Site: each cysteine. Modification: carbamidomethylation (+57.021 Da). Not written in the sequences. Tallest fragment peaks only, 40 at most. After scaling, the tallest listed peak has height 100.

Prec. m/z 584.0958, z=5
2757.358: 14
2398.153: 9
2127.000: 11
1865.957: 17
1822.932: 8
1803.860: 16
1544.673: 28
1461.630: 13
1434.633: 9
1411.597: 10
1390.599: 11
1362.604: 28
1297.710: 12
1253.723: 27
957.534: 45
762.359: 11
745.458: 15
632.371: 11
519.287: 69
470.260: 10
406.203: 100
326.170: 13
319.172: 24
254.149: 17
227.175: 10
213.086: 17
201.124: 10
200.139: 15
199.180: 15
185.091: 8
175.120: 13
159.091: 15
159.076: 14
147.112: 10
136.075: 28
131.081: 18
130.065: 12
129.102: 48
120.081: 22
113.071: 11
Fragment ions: 406.203 y4, 519.287 y5, 957.534 y9, 1362.604 a13, 1544.673 b15-H2O, 1253.723 y12, 319.172 y3, 131.081 a2, 213.086 int(PD), 254.149 b3-H2O, 199.180 int(LL-CO), 200.139 int(AK), 745.458 y7, 159.091 Imm-W, 159.076 b2, 175.120 y1, 326.170 int(PDL), 1461.630 b14, 632.371 y6, 1390.599 b13, 762.359 b22 3+, 227.175 int(LL), 470.260 y9-H2O 2+, 201.124 int(VT), 2398.153 b23, 185.091 int(PD-CO)
ID: GTLEGHNGWVTSLATTPAKPDLLLSGSR, carrying a calcium ion in place of two protons (+37.947 Da) at an undetermined site, 40%
Precursor neutral mass: 2915.443 Da

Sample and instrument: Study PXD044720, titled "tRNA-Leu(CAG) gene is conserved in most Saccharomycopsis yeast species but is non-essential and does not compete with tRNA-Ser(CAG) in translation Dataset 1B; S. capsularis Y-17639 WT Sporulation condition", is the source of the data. Source organism: Saccharomycopsis capsularis. The sample: strain: Y-17639; genotype: wild type; material: cells; medium: YM agar; time: 24 days; condition: sporulation. Digestion of the proteins employed trypsin. Measured on Q Exactive. Where isotope peaks gave a fragment's charge, it was converted to its singly charged m/z.